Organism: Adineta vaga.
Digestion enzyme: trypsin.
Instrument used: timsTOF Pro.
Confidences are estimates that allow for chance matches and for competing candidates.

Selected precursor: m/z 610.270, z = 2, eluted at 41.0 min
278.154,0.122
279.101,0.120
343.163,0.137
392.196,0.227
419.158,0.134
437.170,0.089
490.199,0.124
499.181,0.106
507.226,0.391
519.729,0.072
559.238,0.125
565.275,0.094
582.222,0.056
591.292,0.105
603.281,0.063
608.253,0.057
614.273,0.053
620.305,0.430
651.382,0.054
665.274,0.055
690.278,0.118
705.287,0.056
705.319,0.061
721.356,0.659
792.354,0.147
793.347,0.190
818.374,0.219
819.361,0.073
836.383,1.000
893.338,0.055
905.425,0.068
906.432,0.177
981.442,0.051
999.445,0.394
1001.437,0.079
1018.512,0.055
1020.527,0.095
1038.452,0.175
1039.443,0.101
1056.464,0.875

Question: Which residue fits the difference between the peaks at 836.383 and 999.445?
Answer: The spacing comes out at 163.062. That corresponds to tyrosine (Y), residue mass 163.063.

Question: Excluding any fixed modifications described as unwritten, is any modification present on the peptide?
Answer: No modification to report.

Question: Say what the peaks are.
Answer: y2 +MK = 278.154 | y3 +N = 392.196 | y4 +D = 507.226 | y5 +L = 620.305 | y6 +T = 721.356 | y7 +D = 836.383 | y8 +Y = 999.445 | y9 +G = 1056.464 | b4 = 499.181 | y4-NH3 = 490.199 | y5-NH3 = 603.281 | y7-H2O = 818.374 | y7-NH3 = 819.361 | y8-H2O = 981.442 | y9-H2O = 1038.452 | y9-NH3 = 1039.443 | y9-H2O++ = 519.729 | b5-H2O = 582.222 | LDN internal = 343.163 | GYDT internal = 437.170

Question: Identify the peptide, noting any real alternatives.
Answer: YGYDTLDNMK (99%)

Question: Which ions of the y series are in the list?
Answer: y2, y3, y4, y5, y6, y7, y8 and y9.

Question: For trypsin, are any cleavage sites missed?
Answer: Zero missed sites.